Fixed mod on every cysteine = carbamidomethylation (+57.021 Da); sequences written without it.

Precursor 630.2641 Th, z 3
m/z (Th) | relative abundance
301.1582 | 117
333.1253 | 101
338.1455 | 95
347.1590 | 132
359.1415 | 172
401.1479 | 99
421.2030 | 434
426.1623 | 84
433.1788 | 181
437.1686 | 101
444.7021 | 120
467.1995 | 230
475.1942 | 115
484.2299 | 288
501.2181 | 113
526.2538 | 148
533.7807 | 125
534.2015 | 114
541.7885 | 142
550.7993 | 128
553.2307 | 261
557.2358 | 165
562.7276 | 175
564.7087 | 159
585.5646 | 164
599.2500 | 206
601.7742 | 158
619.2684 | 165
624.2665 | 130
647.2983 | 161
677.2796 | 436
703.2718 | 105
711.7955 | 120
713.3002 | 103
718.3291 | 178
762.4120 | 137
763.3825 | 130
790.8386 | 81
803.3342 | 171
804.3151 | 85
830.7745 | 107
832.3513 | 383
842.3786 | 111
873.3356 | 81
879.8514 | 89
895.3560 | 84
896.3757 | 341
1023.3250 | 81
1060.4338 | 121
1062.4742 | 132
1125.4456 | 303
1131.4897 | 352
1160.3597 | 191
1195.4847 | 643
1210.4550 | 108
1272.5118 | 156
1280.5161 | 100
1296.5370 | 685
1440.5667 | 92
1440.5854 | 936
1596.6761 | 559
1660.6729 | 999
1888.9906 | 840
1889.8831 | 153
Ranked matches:
1) VEGYSGTAGDSM[Oxidation]AYHN[Deamidated]GR: probable
Calculated mass: 1887.7694 Da
Precursor error: +0.6 ppm
Backbone bonds with an ion: 10 of 17
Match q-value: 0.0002
Protein: Tenascin (TNC, P24821)
Protein positions: 2103-2120
Measured neutral mass: 1887.770 Da
Fragment assignments:
* 484.2299 = y(4)
* 647.2983 = y(5)
* 718.3291 = y(6)
* 562.7276 = y(10)^2
* 1195.4847 = y(11)
* 1296.5370 = y(12)
* 677.2796 = y(13)^2
* 1440.5854 = y(14)
* 1660.6729 = y(16)
* 895.3560 = y(17)^2
* 467.1995 = y(4)-NH3
* 1131.4897 = y(11)-CH4SO
* 711.7955 = y(14)-H2O^2
* 1596.6761 = y(16)-CH4SO
* 624.2665 = precursor-H2O^3
* 437.1686 = internal EGYS

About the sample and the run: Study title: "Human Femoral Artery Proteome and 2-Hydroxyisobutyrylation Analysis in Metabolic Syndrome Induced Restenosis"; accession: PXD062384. Sample organism: Homo sapiens. Tissue ground in liquid nitrogen, lysed in Triton X-100 buffer with protease inhibitors, acetone precipitated, trypsin digested, reduced and alkylated, desalted on Strata X SPE; Khib peptide enrichment for the modification analysis; timsTOF Pro LC-MS/MS. Protease for the digest: trypsin. Data acquired on timsTOF Pro. Multiply charged fragments may be listed at their singly charged m/z, since the data were charge-deconvoluted.